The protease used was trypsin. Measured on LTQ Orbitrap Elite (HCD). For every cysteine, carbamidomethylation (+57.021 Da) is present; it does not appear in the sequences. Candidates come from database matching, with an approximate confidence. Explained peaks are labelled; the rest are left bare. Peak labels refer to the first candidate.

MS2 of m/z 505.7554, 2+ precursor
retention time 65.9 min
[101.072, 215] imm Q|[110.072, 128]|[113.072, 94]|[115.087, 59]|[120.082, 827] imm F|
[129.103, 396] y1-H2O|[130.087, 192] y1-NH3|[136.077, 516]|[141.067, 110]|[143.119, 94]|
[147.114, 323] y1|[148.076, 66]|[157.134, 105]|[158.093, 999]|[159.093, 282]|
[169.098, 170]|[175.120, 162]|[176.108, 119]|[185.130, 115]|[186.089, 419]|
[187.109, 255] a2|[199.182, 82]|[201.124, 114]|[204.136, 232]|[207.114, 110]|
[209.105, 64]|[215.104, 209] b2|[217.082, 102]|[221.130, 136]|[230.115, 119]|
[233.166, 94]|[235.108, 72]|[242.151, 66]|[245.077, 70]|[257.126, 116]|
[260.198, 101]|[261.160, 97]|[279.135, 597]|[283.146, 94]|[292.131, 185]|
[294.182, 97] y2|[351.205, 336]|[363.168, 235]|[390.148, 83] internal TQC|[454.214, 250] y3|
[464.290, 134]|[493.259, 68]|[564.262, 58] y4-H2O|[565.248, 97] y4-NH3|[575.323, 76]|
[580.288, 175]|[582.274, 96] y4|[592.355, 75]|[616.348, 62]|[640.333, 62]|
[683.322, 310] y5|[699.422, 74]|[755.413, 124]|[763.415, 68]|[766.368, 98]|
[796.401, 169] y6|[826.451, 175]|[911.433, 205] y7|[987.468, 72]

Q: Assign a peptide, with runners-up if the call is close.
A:
1) VDITQCFK - 0.99

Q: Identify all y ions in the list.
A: y1, y2, y3, y4, y5, y6 and y7.

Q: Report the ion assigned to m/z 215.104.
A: m/z 215.104 = b2; the first 2 residues (VD), charge 1+.

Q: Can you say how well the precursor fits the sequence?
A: The m/z calculates to 505.7524, so the error is +5.9 ppm.

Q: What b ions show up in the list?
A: b2.